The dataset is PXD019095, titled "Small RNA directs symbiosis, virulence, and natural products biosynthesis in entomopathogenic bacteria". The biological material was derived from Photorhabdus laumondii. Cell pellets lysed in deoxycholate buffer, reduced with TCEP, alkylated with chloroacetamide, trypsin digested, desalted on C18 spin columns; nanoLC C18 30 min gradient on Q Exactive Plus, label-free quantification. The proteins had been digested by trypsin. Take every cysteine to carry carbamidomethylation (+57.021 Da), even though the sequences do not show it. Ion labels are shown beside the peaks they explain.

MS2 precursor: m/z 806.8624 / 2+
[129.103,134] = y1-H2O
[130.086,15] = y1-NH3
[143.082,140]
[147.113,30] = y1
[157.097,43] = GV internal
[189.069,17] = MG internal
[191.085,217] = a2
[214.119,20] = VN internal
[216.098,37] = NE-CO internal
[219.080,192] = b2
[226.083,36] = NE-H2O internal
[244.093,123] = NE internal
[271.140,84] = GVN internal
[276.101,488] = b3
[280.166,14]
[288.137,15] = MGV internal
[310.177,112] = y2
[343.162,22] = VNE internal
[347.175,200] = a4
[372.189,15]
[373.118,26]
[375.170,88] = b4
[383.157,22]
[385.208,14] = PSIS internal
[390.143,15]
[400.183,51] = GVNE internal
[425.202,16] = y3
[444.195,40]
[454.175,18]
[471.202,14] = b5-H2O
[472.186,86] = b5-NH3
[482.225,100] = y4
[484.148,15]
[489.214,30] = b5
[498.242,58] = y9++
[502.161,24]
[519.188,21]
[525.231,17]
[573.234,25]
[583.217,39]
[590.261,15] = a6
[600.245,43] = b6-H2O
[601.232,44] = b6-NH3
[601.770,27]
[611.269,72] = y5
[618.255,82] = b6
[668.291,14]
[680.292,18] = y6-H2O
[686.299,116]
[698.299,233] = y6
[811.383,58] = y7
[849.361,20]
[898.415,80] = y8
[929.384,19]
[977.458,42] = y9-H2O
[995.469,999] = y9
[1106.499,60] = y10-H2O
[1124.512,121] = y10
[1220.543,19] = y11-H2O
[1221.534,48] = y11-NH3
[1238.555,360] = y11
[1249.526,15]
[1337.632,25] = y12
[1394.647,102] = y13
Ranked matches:
#1 SMGVNEPSISEGDYK (prob. 99%)
Mods: none | Chemical formula: C67H105N17O27S | Precursor error: +1.0 ppm | Explained intensity: 88% | Cleavages seen: 13 of 14 | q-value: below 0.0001 | Protein match: Outer membrane protein assembly factor BamC (bamC, A0A6L9JHH5) | Protein's organism: Photorhabdus laumondii | Neutral mass: 1611.710 Da